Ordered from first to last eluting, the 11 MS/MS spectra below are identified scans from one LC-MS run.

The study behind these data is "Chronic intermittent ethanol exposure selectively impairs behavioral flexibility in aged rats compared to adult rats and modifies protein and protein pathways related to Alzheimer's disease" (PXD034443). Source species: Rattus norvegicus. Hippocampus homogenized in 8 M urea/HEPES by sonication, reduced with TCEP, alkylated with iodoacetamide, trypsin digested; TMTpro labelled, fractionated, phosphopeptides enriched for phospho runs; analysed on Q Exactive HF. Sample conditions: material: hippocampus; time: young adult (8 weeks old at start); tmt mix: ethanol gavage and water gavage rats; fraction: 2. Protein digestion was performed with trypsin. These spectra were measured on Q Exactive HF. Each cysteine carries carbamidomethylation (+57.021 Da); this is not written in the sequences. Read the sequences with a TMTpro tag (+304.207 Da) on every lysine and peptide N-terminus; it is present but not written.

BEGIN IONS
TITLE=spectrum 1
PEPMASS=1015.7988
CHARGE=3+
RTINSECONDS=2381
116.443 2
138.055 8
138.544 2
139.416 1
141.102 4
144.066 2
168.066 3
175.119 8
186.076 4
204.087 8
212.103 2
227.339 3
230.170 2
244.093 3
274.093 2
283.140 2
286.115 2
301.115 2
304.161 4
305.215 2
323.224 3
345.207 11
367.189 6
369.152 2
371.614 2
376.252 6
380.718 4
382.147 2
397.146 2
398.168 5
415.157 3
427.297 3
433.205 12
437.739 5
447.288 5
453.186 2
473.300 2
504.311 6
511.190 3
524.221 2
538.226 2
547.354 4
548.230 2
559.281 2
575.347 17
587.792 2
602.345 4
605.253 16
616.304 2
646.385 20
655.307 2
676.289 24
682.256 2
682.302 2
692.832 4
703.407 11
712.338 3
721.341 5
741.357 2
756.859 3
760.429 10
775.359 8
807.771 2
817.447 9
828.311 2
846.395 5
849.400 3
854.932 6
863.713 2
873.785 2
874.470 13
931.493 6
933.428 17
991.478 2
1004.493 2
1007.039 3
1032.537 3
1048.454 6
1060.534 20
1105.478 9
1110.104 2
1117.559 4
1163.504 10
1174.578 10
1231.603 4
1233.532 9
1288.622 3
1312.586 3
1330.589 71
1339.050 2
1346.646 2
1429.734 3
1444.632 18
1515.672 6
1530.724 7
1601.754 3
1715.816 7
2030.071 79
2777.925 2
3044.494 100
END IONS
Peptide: AAGAAGGGGGEGGGGGGGAANPAGGDSAVAGDEER
P(correct): 99%
Backbone bonds with an ion: 30 of 34
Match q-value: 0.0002
Organism: Rattus norvegicus
Peak annotations:
y(14)	1330.589
y(6)	676.289
b(11)	1060.534
b(5)	646.385
y(15)	1444.632
y(9)	933.428
b(4)	575.347
y(5)	605.253
b(9)	874.470
y(3)	433.205
b(6)	703.407
b(7)	760.429
b(13)	1174.578
b(8)	817.447
y(11)	1105.478
y(13)	1233.532
y(1)	175.119
y(7)	775.359
b(21)	1715.816
b(19)	1530.724
b(1)	376.252
y(10)	1048.454
b(3)	504.311
b(10)	931.493
y(16)	1515.672
b(2)	447.288
y(8)	846.395
int. PAGGD	398.168
a(4)	547.354
y(2)	304.161
b(14)	1231.603
b(12)	1117.559
a(11)	1032.537
b(20)	1601.754
y(14)-H2O	1312.586
b(15)	1288.622
int. GGE	244.093
intact tag	305.215
int. ANP	283.140
int. GGGE	301.115
y(4)	548.230
int. NP	212.103

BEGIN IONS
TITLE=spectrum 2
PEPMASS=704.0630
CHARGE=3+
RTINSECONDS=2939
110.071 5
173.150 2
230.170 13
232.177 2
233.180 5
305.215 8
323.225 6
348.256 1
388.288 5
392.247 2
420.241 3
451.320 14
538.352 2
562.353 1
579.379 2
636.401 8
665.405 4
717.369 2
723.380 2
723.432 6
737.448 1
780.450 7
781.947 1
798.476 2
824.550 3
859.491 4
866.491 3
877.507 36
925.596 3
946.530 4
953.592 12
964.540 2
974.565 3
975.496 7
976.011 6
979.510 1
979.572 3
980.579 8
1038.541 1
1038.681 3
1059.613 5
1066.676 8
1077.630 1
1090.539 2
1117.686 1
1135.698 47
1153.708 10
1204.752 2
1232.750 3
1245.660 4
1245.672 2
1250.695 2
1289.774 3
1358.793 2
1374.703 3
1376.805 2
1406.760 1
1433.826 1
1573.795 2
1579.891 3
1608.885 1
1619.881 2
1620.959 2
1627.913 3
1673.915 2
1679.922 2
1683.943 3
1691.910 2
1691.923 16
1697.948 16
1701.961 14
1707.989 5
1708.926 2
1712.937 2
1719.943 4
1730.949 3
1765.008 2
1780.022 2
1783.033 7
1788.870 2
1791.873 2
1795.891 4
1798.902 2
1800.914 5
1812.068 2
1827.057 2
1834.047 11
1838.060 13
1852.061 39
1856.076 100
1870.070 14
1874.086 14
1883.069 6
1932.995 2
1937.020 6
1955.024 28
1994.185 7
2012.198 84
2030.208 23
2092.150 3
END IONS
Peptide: SKELS(+79.97)PGSGQK
P(correct): 99%
Backbone bonds with an ion: 10 of 10
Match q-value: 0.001
Organism: Rattus norvegicus
Peak annotations:
b(5)-H3PO4	1135.698
y(6)	877.507
y(1)	451.320
b(3)	953.592
b(4)	1066.676
y(3)	636.401
intact tag	305.215
y(5)	780.450
y(4)	723.432
y(8)-H3PO4	1059.613
y(7)-H3PO4	946.530
y(6)-H2O	859.491
a(3)	925.596
a(4)	1038.681
b(2)	824.550
b(7)-H3PO4	1289.774
b(6)-H3PO4	1232.750
b(1)	392.247
y(2)	579.379
b(8)-H3PO4	1376.805
y(10)-H3PO4	1620.959
y(2)-NH3	562.353
b(9)-H3PO4	1433.826

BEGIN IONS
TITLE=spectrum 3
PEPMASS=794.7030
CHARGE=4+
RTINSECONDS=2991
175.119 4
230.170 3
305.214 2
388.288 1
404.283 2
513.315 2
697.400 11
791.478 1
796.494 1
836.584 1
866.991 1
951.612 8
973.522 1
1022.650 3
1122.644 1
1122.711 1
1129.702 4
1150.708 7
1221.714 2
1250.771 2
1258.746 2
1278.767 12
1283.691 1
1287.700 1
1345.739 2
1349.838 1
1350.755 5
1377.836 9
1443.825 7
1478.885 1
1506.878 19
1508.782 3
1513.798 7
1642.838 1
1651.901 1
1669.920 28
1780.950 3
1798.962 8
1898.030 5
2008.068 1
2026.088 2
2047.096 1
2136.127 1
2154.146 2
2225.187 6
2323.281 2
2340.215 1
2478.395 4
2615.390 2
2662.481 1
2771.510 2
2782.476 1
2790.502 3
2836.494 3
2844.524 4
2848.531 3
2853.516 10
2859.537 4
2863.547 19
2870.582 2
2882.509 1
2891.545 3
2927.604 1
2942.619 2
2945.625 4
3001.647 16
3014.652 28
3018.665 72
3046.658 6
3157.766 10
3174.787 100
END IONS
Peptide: VKDAQQVEPEGQEKPSPAAVR
P(correct): 99%
Backbone bonds with an ion: 14 of 20
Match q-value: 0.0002
Organism: Rattus norvegicus
Peak annotations:
y(13)	1669.920
b(8)	1506.878
b(6)	1278.767
y(7)	697.400
b(7)	1377.836
b(3)	951.612
y(14)	1798.962
y(11)	1443.825
b(5)	1150.708
y(18)	2225.187
y(15)	1898.030
y(8)	1129.702
y(1)	175.119
y(14)-H2O	1780.950
b(4)	1022.650
y(16)	2026.088
a(6)	1250.771
y(9)	1258.746
b(1)	404.283
y(5)	513.315
intact tag	305.214
y(17)	2154.146
a(8)	1478.885
a(7)	1349.838
a(5)	1122.711
y(16)-H2O	2008.068
y(17)-H2O	2136.127
y(13)-H2O	1651.901
b(2)	836.584
y(19)	2340.215
b(10)^2	866.991
int. PEGQEK	973.522
b(13)	2047.096

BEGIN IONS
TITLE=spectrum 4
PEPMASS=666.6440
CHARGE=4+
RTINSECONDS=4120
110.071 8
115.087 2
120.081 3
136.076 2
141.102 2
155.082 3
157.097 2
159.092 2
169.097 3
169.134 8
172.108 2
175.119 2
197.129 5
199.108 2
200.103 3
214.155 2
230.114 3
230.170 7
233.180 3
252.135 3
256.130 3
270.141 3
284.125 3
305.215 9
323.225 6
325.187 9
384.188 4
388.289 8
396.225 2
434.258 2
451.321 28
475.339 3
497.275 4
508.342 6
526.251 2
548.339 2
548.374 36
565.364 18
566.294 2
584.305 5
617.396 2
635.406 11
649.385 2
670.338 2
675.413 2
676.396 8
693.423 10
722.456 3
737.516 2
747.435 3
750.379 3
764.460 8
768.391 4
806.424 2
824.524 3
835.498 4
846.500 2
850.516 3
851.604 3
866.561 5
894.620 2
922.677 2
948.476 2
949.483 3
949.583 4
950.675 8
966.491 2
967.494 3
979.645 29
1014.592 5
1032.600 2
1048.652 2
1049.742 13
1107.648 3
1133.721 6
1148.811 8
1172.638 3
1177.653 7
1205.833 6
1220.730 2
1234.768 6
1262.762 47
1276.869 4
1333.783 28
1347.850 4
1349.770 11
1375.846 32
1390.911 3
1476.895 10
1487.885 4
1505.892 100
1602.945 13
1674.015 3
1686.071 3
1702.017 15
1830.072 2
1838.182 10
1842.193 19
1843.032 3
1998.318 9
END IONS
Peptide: EKLPGELEPVQAAQNK
P(correct): 99%
Backbone bonds with an ion: 11 of 15
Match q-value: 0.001
Organism: Rattus norvegicus
Peak annotations:
b(6)	1262.762
b(7)	1375.846
b(3)	979.645
y(1)	451.321
y(2)	565.364
y(3)	693.423
intact tag	305.215
int. PVQ	325.187
y(4)	764.460
y(3)-NH3	676.396
b(5)	1133.721
a(6)	1234.768
b(2)	866.561
y(5)	835.498
a(7)	1347.850
y(4)-NH3	747.435
int. PGE	284.125
y(2)-NH3	548.339
y(3)-H2O	675.413
int. PGELE	526.251
int. PVQA	396.225
b(1)	434.258

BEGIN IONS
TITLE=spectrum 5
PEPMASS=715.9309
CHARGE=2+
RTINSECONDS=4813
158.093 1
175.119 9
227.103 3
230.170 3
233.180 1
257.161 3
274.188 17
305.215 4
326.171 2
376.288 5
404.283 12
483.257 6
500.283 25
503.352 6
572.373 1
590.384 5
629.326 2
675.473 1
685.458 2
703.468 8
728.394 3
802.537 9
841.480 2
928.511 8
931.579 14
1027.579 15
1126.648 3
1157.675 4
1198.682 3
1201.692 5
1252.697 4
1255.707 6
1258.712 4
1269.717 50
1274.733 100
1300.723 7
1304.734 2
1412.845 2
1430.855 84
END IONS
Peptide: VVSLVEPEVR
P(correct): 99%
Backbone bonds with an ion: 8 of 9
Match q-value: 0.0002
Organism: Rattus norvegicus
Peak annotations:
precursor	1430.855
y(4)	500.283
y(2)	274.188
y(9)	1027.579
b(6)	931.579
b(1)	404.283
y(1)	175.119
b(5)	802.537
b(4)	703.468
y(8)	928.511
y(4)-NH3	483.257
b(2)	503.352
b(3)	590.384
a(1)	376.288
b(8)	1157.675
intact tag	305.215
y(2)-NH3	257.161
y(6)	728.394
y(7)	841.480
b(4)-H2O	685.458
y(5)	629.326
int. VEP	326.171
a(4)	675.473
y(1)-NH3	158.093
b(3)-H2O	572.373

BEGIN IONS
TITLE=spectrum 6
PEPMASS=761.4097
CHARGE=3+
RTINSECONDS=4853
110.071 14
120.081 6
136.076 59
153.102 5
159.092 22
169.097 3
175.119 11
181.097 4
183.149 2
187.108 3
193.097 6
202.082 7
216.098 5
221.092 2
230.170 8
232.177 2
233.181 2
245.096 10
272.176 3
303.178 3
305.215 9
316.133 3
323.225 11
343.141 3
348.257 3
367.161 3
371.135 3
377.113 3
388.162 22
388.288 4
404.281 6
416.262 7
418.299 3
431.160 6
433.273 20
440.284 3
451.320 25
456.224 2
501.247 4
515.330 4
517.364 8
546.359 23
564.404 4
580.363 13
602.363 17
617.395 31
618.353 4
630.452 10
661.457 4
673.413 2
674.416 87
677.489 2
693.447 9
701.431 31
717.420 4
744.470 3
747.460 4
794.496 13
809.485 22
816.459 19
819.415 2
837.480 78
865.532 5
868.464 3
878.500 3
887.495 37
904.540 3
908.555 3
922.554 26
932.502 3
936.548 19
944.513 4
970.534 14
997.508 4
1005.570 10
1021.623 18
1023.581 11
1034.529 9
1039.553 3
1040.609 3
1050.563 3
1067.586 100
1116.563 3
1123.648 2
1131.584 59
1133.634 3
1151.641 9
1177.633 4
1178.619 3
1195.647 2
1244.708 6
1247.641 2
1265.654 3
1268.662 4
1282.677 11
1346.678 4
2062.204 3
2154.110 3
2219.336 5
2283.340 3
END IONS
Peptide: QIAGYVSQPM(+15.99)ADVSVLQR
P(correct): 99%
Backbone bonds with an ion: 17 of 17
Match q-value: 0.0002
Organism: Rattus norvegicus
Peak annotations:
y(10)-CH4SO	1067.586
b(4)	674.416
b(5)	837.480
Y immonium	136.076
y(10)	1131.584
y(8)	887.495
b(3)	617.395
y(6)	701.431
b(2)	546.359
a(5)	809.485
b(1)	433.273
b(6)	936.548
y(7)	816.459
y(5)	602.363
y(9)-CH4SO	970.534
b(7)	1023.581
y(1)	175.119
y(12)-CH4SO	1282.677
int. PM(+15.99)	245.096
b(7)-H2O	1005.570
y(9)	1034.529
intact tag	305.215
b(8)	1151.641
y(3)	416.262
int. GY-CO	193.097
int. PM(+15.99)AD	431.160
int. SQ	216.098
y(12)	1346.678
y(4)	515.330
int. PM(+15.99)A	316.133
b(8)-H2O	1133.634
int. VS	187.108
a(6)	908.555
int. VS-H2O	169.097
y(2)	303.178
y(11)-CH4SO	1195.647
a(8)	1123.648
int. GY	221.092

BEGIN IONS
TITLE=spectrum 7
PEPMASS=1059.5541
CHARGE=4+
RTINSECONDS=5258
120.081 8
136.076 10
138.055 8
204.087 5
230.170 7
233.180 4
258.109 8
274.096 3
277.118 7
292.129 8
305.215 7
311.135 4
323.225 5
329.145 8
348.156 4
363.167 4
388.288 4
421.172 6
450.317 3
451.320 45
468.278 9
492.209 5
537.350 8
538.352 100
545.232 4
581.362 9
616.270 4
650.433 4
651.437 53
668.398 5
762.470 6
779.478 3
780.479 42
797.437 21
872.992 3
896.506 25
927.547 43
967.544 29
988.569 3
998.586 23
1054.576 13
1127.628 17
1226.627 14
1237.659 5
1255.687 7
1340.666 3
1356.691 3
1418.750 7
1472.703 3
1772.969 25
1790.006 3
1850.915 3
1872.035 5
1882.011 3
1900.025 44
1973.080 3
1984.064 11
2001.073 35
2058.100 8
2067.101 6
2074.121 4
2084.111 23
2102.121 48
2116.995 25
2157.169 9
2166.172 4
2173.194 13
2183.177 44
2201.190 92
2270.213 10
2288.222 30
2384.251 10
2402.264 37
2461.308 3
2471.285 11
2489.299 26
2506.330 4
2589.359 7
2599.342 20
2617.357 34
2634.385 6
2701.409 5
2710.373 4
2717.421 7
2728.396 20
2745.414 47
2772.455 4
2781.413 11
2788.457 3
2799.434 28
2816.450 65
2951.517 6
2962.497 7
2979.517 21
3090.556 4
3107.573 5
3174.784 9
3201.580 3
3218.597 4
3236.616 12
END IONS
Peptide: YLSEVASGDNKQTTVSNSQQAYQEAFEISK
P(correct): 99%
Backbone bonds with an ion: 19 of 29
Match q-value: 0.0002
Organism: Rattus norvegicus
Peak annotations:
y(2)	538.352
y(3)	651.437
y(1)	451.320
y(5)	927.547
y(4)	780.479
b(6)	967.544
b(21)-H2O	2799.434
b(11)	1772.969
b(5)	896.506
y(6)	998.586
b(4)	797.437
b(20)-H2O	2728.396
y(7)	1127.628
b(9)	1226.627
b(7)	1054.576
b(13)-H2O	1984.064
Y immonium	136.076
b(1)	468.278
b(2)	581.362
F immonium	120.081
int. QEA	329.145
y(8)	1255.687
y(9)	1418.750
b(22)-H2O	2962.497
intact tag	305.215
int. YQE	421.172
y(4)-H2O	762.470
y(22)-NH3	3107.573
b(3)	668.398
int. AYQE	492.209
int. QEA-H2O	311.135
int. EAF	348.156
int. QAY	363.167
b(23)-H2O	3090.556
b(10)	1340.666

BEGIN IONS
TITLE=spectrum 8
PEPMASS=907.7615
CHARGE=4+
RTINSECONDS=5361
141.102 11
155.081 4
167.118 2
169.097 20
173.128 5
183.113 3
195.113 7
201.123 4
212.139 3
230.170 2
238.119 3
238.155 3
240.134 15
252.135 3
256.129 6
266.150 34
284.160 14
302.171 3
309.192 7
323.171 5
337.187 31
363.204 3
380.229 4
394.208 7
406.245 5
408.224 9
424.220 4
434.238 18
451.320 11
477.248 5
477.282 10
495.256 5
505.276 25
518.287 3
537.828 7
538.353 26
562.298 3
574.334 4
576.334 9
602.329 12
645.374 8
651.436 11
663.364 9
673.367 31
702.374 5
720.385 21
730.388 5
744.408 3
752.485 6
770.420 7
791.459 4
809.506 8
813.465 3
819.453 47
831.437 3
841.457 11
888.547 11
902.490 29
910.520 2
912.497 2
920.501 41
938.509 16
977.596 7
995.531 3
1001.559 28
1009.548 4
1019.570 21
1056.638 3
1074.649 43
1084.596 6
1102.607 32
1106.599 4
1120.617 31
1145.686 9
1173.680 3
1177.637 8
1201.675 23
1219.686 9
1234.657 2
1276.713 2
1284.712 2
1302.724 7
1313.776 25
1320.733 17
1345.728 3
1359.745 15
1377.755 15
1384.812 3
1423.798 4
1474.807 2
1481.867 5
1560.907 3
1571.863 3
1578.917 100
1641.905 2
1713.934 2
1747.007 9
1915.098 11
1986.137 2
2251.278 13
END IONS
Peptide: EAASGVTVTVTGPPAAPAPAPPAPAAPAPGTLSK
P(correct): 99%
Backbone bonds with an ion: 27 of 33
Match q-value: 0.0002
Organism: Rattus norvegicus
Peak annotations:
y(14)	1578.917
b(6)	819.453
y(8)	1074.649
b(7)	920.501
int. PPA	266.150
b(9)-H2O	1102.607
int. PPAA	337.187
b(9)	1120.617
b(7)-H2O	902.490
b(8)-H2O	1001.559
y(2)	538.353
int. PPAAPA	505.276
y(11)	1313.776
b(10)-H2O	1201.675
b(8)	1019.570
b(5)	720.385
int. PA	169.097
int. PPAAP	434.238
b(11)	1320.733
int. PAA	240.134
b(12)	1377.755
b(12)-H2O	1359.745
int. TVT-H2O	284.160
y(22)	2251.278
y(18)	1915.098
y(1)	451.320
int. PA-CO	141.102
y(3)	651.436
y(6)-H2O	888.547
y(9)	1145.686
b(10)	1219.686
b(3)	576.334
b(4)	663.364
y(16)	1747.007
int. PAAPA	408.224
y(5)	809.506
y(7)	977.596
y(8)^2	537.828
int. PP	195.113
b(11)-H2O	1302.724
y(4)	752.485
int. TGP	256.129
y(13)	1481.867
int. GPPA	323.171
int. VT-CO	173.128
b(5)-H2O	702.374
int. GP	155.081
a(6)	791.459
int. VT	201.123
int. PAPGT	424.220
int. TVT	302.171
y(12)	1384.812
y(8)-H2O	1056.638
int. VT-H2O	183.113
int. PAPP	363.204
b(14)	1571.863
y(14)-H2O	1560.907
int. GPP	252.135
int. TGP-H2O	238.119
b(16)	1713.934
b(13)	1474.807
int. PP-CO	167.118
y(19)	1986.137

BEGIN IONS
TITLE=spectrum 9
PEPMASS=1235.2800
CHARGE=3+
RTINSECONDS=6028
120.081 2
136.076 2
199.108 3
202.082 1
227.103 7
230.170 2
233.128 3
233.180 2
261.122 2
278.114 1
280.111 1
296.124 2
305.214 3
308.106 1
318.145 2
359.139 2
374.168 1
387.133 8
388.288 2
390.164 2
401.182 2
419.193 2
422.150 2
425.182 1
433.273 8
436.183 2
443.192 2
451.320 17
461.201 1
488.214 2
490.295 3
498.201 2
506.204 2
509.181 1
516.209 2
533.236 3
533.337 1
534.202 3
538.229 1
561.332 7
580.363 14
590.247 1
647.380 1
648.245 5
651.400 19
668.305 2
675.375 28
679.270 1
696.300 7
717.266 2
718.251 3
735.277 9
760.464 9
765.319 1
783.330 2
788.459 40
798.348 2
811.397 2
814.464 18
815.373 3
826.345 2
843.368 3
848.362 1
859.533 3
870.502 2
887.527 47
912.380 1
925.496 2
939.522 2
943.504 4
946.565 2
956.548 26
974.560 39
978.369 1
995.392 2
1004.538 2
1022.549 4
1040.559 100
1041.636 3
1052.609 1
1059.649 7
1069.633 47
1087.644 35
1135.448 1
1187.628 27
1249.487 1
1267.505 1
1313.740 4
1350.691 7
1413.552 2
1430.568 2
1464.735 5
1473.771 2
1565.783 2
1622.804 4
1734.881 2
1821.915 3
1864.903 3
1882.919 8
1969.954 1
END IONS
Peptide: QGANIVSLPECFNSPYGTNYFPEYAEK
P(correct): 99%
Backbone bonds with an ion: 23 of 26
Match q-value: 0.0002
Organism: Rattus norvegicus
Peak annotations:
y(6)	1040.559
b(6)	887.527
b(8)-H2O	1069.633
b(5)	788.459
b(7)	974.560
b(8)	1087.644
b(4)	675.375
y(7)	1187.628
b(7)-H2O	956.548
y(3)	651.400
y(4)	814.464
y(1)	451.320
y(2)	580.363
a(5)	760.464
int. PECFNS	735.277
b(1)	433.273
y(13)	1882.919
int. PEC	387.133
a(8)	1059.649
int. PE	227.103
y(8)	1350.691
int. PYGTNY	696.300
b(3)	561.332
y(9)	1464.735
int. PECFN	648.245
y(5)	943.504
b(10)	1313.740
y(6)-H2O	1022.549
y(11)	1622.804
int. PECF	534.202
b(14)	1821.915
int. PY-CO	233.128
int. PYGTN	533.236
intact tag	305.214
y(13)-H2O	1864.903
b(2)	490.295
a(6)	859.533
int. PE-CO	199.108
int. PY	261.122
int. PEY	390.164
int. PYGT	419.193
Y immonium	136.076
F immonium	120.081
int. PYG	318.145
b(13)	1734.881
a(7)	946.565
int. CFN	422.150
int. YGTN	436.183
b(11)	1473.771
y(10)	1565.783
b(6)-NH3	870.502
y(5)-H2O	925.496
int. PEYA	461.201
int. CF-CO	280.111
int. NYF	425.182
a(4)	647.380
int. CFNS	509.181
y(14)	1969.954
a(3)	533.337
int. CF	308.106
int. NS	202.082
int. PEYAE	590.247
int. NY	278.114

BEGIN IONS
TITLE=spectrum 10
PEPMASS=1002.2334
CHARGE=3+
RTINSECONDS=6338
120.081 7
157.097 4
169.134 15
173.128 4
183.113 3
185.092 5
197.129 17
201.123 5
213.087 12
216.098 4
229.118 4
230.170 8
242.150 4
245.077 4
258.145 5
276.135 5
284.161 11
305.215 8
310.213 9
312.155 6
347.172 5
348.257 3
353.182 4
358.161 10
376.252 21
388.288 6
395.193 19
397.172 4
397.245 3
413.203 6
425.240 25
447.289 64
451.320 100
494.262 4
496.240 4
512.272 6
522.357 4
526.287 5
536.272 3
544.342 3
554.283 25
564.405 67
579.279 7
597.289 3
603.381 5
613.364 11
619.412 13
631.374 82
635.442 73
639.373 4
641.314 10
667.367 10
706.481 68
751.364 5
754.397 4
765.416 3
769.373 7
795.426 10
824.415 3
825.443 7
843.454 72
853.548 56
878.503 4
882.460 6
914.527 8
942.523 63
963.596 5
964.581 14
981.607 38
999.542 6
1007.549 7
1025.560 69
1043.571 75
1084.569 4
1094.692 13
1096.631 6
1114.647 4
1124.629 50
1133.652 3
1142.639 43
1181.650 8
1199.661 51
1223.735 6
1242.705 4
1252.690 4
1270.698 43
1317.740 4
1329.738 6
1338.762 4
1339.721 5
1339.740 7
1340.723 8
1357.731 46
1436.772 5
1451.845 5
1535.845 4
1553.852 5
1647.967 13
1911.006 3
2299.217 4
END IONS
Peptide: AAPSPDVTVGASPVLDEIQFAALK
P(correct): 99%
Backbone bonds with an ion: 21 of 23
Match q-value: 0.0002
Organism: Rattus norvegicus
Peak annotations:
y(1)	451.320
b(4)	631.374
b(8)	1043.571
y(3)	635.442
b(6)	843.454
b(8)-H2O	1025.560
y(4)	706.481
y(2)	564.405
b(2)	447.289
b(7)	942.523
y(5)	853.548
b(10)	1199.661
b(9)-H2O	1124.629
b(12)	1357.731
b(9)	1142.639
b(11)	1270.698
y(6)	981.607
int. PVLD	425.240
int. PVLDE	554.283
b(1)	376.252
int. PV	197.129
int. PV-CO	169.134
y(6)-NH3	964.581
y(7)	1094.692
y(12)	1647.967
int. PD	213.087
b(4)-H2O	613.364
int. SPV	284.161
int. LDE	358.161
int. PVLDEI	667.367
int. PVL	310.213
a(7)	914.527
b(10)-H2O	1181.650
intact tag	305.215
b(6)-H2O	825.443
F immonium	120.081
int. PDV	312.155
int. PDVTV	512.272
y(8)	1223.735
int. PDVT	413.203
a(12)	1329.738
int. TVG	258.145
y(10)	1451.845
b(13)-H2O	1436.772
int. VT	201.123
int. PS	185.092
int. QFA	347.172
b(12)-H2O	1339.721
a(4)	603.381
b(14)	1553.852
int. QF	276.135
int. IQ	242.150
b(14)-H2O	1535.845
a(9)	1114.647
int. PSPDV	496.240
b(11)-H2O	1252.690
y(9)	1338.762
int. VG	157.097
a(11)	1242.705
int. PSPD	397.172
int. APSP	353.182
int. LD	229.118
int. DE	245.077
int. VT-CO	173.128
b(20)	2299.217
int. GAS	216.098
int. PSPDVT	597.289
b(3)	544.342
int. SPVL	397.245
a(1)	348.257
b(17)	1911.006
int. VT-H2O	183.113

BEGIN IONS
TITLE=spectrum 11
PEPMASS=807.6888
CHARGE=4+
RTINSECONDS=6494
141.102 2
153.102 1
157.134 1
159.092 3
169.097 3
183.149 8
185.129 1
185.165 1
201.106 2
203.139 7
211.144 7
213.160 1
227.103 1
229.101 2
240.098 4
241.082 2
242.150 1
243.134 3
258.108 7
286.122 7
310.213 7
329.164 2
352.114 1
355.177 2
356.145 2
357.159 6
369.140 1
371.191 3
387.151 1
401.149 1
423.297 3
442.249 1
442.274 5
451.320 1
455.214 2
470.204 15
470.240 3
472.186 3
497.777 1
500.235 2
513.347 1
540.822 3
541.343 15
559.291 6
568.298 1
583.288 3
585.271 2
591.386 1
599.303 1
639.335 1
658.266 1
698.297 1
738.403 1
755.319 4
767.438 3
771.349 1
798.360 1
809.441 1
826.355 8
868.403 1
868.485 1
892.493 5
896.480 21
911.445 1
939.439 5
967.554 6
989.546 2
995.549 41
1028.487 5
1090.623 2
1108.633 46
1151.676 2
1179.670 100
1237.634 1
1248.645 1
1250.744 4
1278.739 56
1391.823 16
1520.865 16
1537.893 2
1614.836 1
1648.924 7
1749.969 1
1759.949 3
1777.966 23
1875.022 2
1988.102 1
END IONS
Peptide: HVPEEVLAVLEQEPIVLPAWDPMGALA
P(correct): 99%
Backbone bonds with an ion: 17 of 26
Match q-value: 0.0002
Organism: Rattus norvegicus
Peak annotations:
b(8)	1179.670
b(9)	1278.739
b(7)	1108.633
b(6)	995.549
b(13)	1777.966
b(5)	896.480
b(11)	1520.865
b(10)	1391.823
int. PAWD	470.204
b(2)	541.343
int. PI-CO	183.149
int. EQ	258.108
int. PMG	286.122
int. PI	211.144
y(2)	203.139
b(12)	1648.924
int. PIV	310.213
int. PMGA	357.159
y(6)	559.291
a(6)	967.554
y(10)	1028.487
b(1)	442.274
int. EQ-H2O	240.098
a(9)	1250.744
int. PA	169.097
W immonium	159.092
b(4)	767.438
int. LE	243.134
b(13)-H2O	1759.949
int. PMGAL	470.240
int. PIVL	423.297
int. LEQ	371.191
int. PM-CO	201.106
int. PM	229.101
int. LEQE	500.235
int. PAW	355.177
a(8)	1151.676
int. VPEE	455.214
int. PEE	356.145
b(7)-H2O	1090.623
b(14)	1875.022
int. PA-CO	141.102
int. EQE	387.151
int. EQE-H2O	369.140
b(15)	1988.102
a(5)	868.485
int. VL	213.160
int. PAWDPM	698.297
int. DPMG	401.149
a(2)	513.347
int. GAL	242.150
int. PEEVL	568.298
int. PIVLPA	591.386
int. PEEVLA	639.335
y(2)-H2O	185.129
int. PE	227.103
int. VL-CO	185.165
a(13)	1749.969